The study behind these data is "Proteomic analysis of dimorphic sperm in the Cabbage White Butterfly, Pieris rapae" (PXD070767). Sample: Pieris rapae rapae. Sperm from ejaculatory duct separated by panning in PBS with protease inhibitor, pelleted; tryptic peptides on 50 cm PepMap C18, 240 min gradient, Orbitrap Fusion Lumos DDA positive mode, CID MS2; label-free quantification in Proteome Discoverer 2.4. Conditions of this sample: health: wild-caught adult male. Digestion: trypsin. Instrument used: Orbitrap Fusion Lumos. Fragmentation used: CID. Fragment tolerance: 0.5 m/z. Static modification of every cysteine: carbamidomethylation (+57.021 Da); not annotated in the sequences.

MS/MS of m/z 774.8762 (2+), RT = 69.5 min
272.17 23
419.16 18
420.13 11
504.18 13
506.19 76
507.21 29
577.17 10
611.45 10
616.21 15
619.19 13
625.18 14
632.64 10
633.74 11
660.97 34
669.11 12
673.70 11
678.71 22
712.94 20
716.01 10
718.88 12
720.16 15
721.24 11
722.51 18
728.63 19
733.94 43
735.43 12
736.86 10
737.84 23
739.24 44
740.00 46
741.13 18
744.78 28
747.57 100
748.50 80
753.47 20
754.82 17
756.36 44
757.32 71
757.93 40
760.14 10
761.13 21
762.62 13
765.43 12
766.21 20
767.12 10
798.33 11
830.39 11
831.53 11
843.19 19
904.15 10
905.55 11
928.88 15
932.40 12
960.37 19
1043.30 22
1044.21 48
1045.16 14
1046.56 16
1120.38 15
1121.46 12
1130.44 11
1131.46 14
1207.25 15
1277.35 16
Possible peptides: {"IADECGGVQISFPR": 0.99}
Modifications: only the fixed ones | Theoretical neutral mass: 1547.7402 Da | Intensity explained: 25% | Precursor neutral mass: 1547.738 Da | Residues whose order the peaks leave open: I1-E4, G6-V8, P13-R14
Ion assignments: y2 or a3 (272.17) | y3 (419.16) | y4 (506.19) | y4 iso1 (507.21) | y5 (619.19) | y6 (747.57) | y9 (960.37) | b10 (1043.30) | y10 (1120.38) | y10 iso1 (1121.46) | b11 (1130.44) | b12 (1277.35)